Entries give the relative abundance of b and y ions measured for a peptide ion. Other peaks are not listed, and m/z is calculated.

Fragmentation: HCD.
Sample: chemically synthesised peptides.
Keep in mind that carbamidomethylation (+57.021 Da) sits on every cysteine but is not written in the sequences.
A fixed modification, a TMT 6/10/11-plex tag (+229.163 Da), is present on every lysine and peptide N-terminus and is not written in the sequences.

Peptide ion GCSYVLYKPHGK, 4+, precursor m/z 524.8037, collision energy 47
285.68:34.0 "y3^2" | 287.19:13.0 "b1" | 334.21:4.0 "y4^2" | 376.28:29.0 "y1" | 433.30:97.0 "y2" | 447.22:46.0 "b2" |
512.84:12.0 "y5^2" | 534.25:100.0 "b3" | 570.36:31.0 "y3" | 594.37:13.0 "y6^2" | 650.91:9.0 "y7^2" | 667.41:53.0 "y4" |
697.32:75.0 "b4" | 796.39:29.0 "b5" | 909.47:9.0 "b6"

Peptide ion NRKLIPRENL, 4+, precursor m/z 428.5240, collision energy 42
132.10:46.7 "y1" | 246.14:5.0 "y2" | 250.66:33.3 "b2^2" | 286.53:15.0 "b3^3" | 324.22:48.3 "b4^3" | 344.21:40.0 "b1" |
361.92:63.3 "b5^3" | 394.27:35.0 "b6^3" | 429.29:8.3 "b3^2" | 446.30:6.7 "b7^3" | 485.83:25.0 "b4^2" | 500.31:23.3 "b2" |
531.29:6.7 "y4" | 542.37:15.0 "b5^2" | 590.90:11.7 "b6^2" | 628.34:100.0 "y5" | 741.43:20.0 "y6" | 854.51:8.3 "y7"

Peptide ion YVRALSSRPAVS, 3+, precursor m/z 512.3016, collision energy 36
106.05:34.9 "y1" | 205.12:20.9 "y2" | 324.71:100.0 "b3^2" | 360.22:11.6 "b4^2" | 373.21:18.6 "y4" | 393.23:37.2 "b1" |
416.77:18.6 "b5^2" | 460.28:27.9 "b6^2" | 492.30:48.8 "b2" | 503.80:25.6 "b7^2" | 522.30:4.7 "y10^2" | 529.31:7.0 "y5" |
571.84:14.0 "y11^2" | 581.85:18.6 "b8^2" | 616.34:25.6 "y6" | 630.37:2.3 "b9^2" | 665.89:7.0 "b10^2" | 703.37:76.8 "y7" |
816.46:23.3 "y8" | 887.49:30.2 "y9"

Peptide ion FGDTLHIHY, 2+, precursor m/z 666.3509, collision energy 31
182.08:3.0 "y1" | 319.14:84.0 "y2" | 432.22:9.0 "y3" | 450.74:63.0 "b6^2" | 507.28:15.0 "b7^2" | 549.29:22.0 "b3" |
569.28:4.0 "y4" | 575.81:23.0 "b8^2" | 650.33:20.0 "b4" | 763.42:75.0 "b5" | 783.41:3.0 "y6" | 900.48:100.0 "b6" |
955.46:1.0 "y8" | 1013.56:50.0 "b7"

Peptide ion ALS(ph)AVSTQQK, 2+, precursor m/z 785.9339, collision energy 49
301.21:100.0 "b1" | 376.28:33.0 "y1" | 414.29:31.0 "b2" | 504.33:13.0 "y2" | 632.39:5.0 "y3" | 733.44:3.0 "y4" |
820.47:3.0 "y5"

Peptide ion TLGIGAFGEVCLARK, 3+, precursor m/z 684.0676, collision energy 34
302.21:4.0 "y3^2" | 331.22:93.0 "b1" | 358.75:11.0 "y4^2" | 376.28:79.0 "y1" | 438.77:10.0 "y5^2" | 444.30:45.0 "b2" |
488.30:80.0 "y6^2" | 501.32:79.0 "b3" | 532.38:4.0 "y2" | 552.82:4.0 "y7^2" | 581.33:10.0 "y8^2" | 603.41:10.0 "y3" |
614.41:44.0 "b4" | 654.87:22.0 "y9^2" | 671.43:57.0 "b5" | 690.39:14.0 "y10^2" | 716.50:11.0 "y4" | 718.90:69.0 "y11^2" |
742.47:90.0 "b6" | 775.44:22.0 "y12^2" | 803.95:90.0 "y13^2" | 837.96:15.0 "b14^2" | 860.49:100.0 "y14^2" | 876.53:23.0 "y5" |
889.53:30.0 "b7" | 946.56:88.0 "b8" | 975.60:23.0 "y6" | 1075.60:57.0 "b9" | 1104.64:10.0 "y7" | 1161.66:40.0 "y8" |
1174.67:16.0 "b10" | 1308.73:34.0 "y9" | 1334.70:7.0 "b11" | 1379.77:17.0 "y10" | 1436.79:48.0 "y11" | 1549.87:6.0 "y12" |
1606.89:11.0 "y13"

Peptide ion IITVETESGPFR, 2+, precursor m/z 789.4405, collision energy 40
175.12:49.0 "y1" | 343.25:100.0 "b1" | 419.24:9.0 "y3" | 456.34:40.0 "b2" | 476.26:15.0 "y4" | 557.39:39.0 "b3" |
563.29:49.0 "y5" | 656.45:19.0 "b4" | 692.34:5.0 "y6" | 785.50:27.0 "b5" | 793.38:24.0 "y7" | 886.54:8.0 "b6" |
922.43:8.0 "y8" | 1015.59:7.0 "b7" | 1021.49:9.0 "y9" | 1102.62:4.0 "b8" | 1122.54:18.0 "y10" | 1159.64:4.0 "b9" |
1235.63:18.0 "y11"

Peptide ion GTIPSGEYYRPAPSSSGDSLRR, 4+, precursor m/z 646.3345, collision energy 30
175.12:33.3 "y1" | 266.17:100.0 "y4^2" | 501.32:50.0 "b3" | 571.29:33.3 "y15^3" | 615.32:50.0 "y12^2" | 677.35:16.7 "b10^2" |
694.67:33.3 "y19^3" | 761.40:16.7 "b12^2" | 803.41:33.3 "b21^3" | 871.47:33.3 "b7" | 1026.50:66.7 "b18^2" | 1041.50:16.7 "y19^2"

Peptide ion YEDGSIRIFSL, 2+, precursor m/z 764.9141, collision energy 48
132.10:23.0 "y1" | 219.13:40.0 "y2" | 366.20:3.0 "y3" | 393.23:66.0 "b1" | 522.28:45.0 "b2" | 525.77:10.0 "b7^2" |
582.32:3.0 "b8^2" | 635.39:12.0 "y5" | 637.30:95.0 "b3" | 694.32:58.0 "b4" | 748.47:4.0 "y6" | 781.36:100.0 "b5" |
892.53:40.0 "y8" | 894.44:22.0 "b6" | 1007.55:6.0 "y9" | 1136.59:3.0 "y10"

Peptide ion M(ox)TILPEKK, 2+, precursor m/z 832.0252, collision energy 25
376.28:9.0 "y1" | 377.21:19.0 "b1" | 478.25:7.0 "b2" | 480.32:12.0 "y4^2" | 536.86:7.0 "y5^2" | 591.34:28.0 "b3" |
643.93:5.0 "y7^2" | 644.39:10.0 "b7^2" | 704.42:64.0 "b4" | 733.53:26.0 "y2" | 930.52:16.0 "b6" | 959.63:100.0 "y4" |
1072.71:40.0 "y5" | 1185.80:15.0 "y6" | 1286.84:19.0 "y7"

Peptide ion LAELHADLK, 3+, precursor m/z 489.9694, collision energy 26
343.25:2.0 "b1" | 376.28:27.0 "y1" | 397.24:100.0 "b5^2" | 406.75:38.0 "y5^2" | 414.29:3.0 "b2" | 432.76:36.0 "b6^2" |
463.29:40.0 "y6^2" | 489.36:50.0 "y2" | 543.33:59.0 "b3" | 546.82:10.0 "b8^2" | 563.33:2.0 "y8^2" | 604.39:66.0 "y3" |
656.42:93.0 "b4" | 675.42:91.0 "y4" | 793.48:3.0 "b5" | 812.48:3.0 "y5"

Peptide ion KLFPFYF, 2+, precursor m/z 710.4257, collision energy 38
166.09:5.6 "y1" | 329.15:24.1 "y2" | 472.82:31.5 "b4^2" | 546.35:100.0 "b5^2" | 573.27:9.3 "y4" | 587.43:27.8 "b1" |
627.89:18.5 "b6^2" | 700.51:25.9 "b2" | 720.34:1.9 "y5" | 847.58:33.3 "b3" | 1091.70:9.3 "b5"